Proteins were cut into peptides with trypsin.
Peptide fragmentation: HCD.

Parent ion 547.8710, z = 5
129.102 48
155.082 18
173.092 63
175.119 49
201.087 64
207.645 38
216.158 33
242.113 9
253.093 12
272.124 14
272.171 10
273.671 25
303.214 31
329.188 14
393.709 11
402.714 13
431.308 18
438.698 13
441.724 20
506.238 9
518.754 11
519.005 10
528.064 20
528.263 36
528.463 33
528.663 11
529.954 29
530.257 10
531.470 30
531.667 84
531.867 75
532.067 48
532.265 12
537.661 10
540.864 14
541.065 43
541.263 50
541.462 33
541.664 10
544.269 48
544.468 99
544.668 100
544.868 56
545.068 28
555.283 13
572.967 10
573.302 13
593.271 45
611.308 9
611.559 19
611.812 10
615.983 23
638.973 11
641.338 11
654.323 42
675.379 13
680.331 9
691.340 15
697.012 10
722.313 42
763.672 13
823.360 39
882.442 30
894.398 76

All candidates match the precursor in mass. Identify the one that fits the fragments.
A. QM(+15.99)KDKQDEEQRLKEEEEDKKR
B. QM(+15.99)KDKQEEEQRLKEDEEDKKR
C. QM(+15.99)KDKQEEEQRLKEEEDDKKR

Selected: A, QM(+15.99)KDKQDEEQRLKEEEEDKKR.

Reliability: very strong
Annotated peaks:
ion	m/z
parent-17^5 13C	544.67
parent-17^5	544.47
parent-17^5 13C2	544.87
y1	175.12
parent-18^5	544.27
y15^3	654.32
y3-17^2	207.65
y3^2	216.16
y2	303.21
y12^3	529.95
parent-17^5 13C3	545.07
y4^2	273.67
y14^3	615.98
y3	431.31
y5-18^2	329.19
y13^3 13C	573.30
y6^2	402.71
y5	675.38
y6-18^2	393.71
y13^3	572.97
y16^3	697.01